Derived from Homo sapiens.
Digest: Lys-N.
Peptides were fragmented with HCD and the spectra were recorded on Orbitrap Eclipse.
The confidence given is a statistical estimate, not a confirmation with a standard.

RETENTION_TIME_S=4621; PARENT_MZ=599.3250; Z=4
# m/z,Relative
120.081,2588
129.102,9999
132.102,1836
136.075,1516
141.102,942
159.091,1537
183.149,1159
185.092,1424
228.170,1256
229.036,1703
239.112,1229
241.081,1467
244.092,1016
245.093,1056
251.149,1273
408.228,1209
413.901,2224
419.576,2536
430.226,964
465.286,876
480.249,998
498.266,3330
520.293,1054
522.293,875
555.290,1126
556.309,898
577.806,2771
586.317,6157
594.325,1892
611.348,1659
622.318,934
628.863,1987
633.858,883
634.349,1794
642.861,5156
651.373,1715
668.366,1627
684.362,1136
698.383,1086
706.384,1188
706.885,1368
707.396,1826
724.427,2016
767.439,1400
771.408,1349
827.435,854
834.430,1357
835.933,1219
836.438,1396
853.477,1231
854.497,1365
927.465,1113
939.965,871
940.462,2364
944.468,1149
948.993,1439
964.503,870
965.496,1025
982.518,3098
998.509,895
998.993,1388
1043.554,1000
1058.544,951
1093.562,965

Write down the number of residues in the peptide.
Residues: 20.

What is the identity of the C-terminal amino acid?
Leucine or isoleucine, L/I.

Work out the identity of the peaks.
586.317	b10++
642.861	b11++
498.266	y4
982.518	y8
577.806	b10-NH3++
724.427	y6
594.325	y5-NH3
132.102	y1
707.396	y6-NH3
634.349	b11-NH3++
611.348	y5
836.438	y7-NH3
706.885	b12++
771.408	b13++
251.149	internal-LH
228.170	b2
853.477	y7
239.112	internal-HT
835.933	b14++
408.228	b7++
698.383	b12-NH3++
965.496	y8-NH3
244.092	internal-DQ
1043.554	b9
480.249	y4-H2O
1093.562	y9-NH3
430.226	b4
633.858	b11-H2O++
522.293	b9++
964.503	y8-H2O

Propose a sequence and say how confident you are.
{"KVSDKEKIDQLQEELLHTQL": 0.99}

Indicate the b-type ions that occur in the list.
b2, b4, b7, b9, b10, b11, b12, b13 and b14.

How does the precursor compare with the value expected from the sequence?
The computed m/z is 599.3273; the error is therefore -3.9 ppm.

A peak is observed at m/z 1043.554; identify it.
m/z 1043.554 is due to b9, that is, the first 9 residues (KVSDKEKID), charge 1+.